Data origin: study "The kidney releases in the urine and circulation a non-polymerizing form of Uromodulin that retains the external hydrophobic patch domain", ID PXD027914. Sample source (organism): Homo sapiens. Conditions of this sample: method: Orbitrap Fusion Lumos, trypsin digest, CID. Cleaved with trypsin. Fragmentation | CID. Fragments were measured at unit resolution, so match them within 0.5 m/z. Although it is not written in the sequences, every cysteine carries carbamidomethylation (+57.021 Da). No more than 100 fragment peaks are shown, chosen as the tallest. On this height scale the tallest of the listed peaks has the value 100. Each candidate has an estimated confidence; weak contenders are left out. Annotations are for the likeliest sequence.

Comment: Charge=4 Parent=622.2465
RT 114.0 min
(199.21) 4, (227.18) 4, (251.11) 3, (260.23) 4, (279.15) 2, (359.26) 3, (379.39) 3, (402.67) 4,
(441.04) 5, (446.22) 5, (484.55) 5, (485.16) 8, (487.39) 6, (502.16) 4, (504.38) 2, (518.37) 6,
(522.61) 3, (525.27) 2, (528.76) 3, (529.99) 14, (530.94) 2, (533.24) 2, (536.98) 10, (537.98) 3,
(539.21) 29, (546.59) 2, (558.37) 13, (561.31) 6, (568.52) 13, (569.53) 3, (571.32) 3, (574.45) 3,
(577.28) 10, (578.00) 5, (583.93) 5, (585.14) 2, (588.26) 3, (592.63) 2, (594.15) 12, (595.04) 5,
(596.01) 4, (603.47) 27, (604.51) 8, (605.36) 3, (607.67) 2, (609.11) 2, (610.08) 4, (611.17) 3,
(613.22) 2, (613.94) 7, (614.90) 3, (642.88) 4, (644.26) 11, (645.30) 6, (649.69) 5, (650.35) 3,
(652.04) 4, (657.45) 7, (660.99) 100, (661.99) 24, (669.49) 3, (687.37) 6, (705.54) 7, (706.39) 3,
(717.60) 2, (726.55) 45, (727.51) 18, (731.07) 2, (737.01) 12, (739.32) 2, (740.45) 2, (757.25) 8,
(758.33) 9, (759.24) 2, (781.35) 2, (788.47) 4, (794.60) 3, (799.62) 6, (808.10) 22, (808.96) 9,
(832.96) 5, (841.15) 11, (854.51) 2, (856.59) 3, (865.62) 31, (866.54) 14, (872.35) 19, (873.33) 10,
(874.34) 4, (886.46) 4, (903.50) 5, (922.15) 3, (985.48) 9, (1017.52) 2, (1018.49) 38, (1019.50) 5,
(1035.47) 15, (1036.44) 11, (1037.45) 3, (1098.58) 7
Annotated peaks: 529.99 is y8++, 603.47 is y9++ +F, 660.99 is y10++ +D, 726.55 is y11++ +M, 808.10 is y12++ +Y, 539.21 is y12+++, 865.62 is y13++ +D, 577.28 is y13+++, 737.01 is y17+++, 279.15 is b2 +FM, 644.26 is b5 +DSY, 757.25 is b6 +L, 872.35 is b7 +D, 1035.47 is b8 +Y, 251.11 is a2, 645.30 is b5 isotope, 873.33 is b7 isotope, 1036.44 is b8 isotope
Peptide: FMDSYLDYMDFCDYNGHHR, very high
Formula: C109H144N28O34S3
Calculated mass: 2484.9562 Da
Matched intensity: 46%
Bond coverage: 8 of 18
Protein match: Low-density lipoprotein receptor-related protein 2 (LRP2, P98164)
Measured neutral mass: 2484.957 Da
Cleavage: one end was not made by the enzyme
Order not shown by the fragments: F1-M2, D3-Y5, C12-R19